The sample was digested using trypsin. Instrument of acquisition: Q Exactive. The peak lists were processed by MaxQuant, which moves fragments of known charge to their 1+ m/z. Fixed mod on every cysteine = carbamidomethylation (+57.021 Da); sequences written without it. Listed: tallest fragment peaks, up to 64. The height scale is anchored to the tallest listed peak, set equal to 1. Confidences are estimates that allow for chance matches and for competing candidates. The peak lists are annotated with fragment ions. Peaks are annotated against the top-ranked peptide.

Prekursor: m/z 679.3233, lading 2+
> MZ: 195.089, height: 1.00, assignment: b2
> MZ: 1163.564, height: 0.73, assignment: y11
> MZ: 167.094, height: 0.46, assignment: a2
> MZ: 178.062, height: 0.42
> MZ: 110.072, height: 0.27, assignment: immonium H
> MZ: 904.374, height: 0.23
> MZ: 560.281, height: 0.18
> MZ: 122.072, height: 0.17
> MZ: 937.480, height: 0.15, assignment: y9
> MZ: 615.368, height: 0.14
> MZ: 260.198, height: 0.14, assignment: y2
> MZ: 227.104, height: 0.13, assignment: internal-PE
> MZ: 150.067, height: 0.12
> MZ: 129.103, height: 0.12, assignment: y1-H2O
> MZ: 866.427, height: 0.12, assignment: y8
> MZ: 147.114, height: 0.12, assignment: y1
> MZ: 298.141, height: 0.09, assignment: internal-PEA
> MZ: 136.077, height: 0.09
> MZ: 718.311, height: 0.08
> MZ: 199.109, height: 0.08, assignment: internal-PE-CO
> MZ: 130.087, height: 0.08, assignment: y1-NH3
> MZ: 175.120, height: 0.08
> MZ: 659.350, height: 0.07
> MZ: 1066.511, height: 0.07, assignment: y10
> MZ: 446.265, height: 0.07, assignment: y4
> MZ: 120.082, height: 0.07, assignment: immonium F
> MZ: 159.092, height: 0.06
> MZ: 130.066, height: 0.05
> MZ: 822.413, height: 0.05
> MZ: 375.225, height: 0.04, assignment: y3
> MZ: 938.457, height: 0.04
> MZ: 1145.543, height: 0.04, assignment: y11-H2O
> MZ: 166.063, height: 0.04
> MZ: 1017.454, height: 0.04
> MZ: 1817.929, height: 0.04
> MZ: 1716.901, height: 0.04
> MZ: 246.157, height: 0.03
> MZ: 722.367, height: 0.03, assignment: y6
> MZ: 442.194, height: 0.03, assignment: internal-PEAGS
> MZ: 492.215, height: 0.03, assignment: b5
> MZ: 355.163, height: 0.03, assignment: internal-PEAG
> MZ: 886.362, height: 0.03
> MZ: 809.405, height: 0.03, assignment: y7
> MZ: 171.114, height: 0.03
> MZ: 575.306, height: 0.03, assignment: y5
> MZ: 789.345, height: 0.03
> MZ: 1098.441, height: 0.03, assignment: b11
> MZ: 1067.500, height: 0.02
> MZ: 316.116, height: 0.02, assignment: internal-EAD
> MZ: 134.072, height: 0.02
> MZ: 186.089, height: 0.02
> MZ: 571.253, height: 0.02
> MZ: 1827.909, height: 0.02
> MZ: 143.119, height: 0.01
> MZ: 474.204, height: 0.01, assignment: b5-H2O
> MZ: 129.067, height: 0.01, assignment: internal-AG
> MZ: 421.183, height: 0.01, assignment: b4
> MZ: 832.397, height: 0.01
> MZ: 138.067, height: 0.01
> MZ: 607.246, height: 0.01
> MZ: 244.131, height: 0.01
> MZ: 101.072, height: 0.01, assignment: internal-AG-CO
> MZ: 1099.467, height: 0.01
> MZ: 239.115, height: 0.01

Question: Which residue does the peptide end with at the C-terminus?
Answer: K = lysine.

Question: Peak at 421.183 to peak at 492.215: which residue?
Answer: Spacing 71.032 -> alanine (A), residue mass 71.037.

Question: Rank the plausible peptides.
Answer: GHPEAGSFEADLK
Confidence in the match: 0.99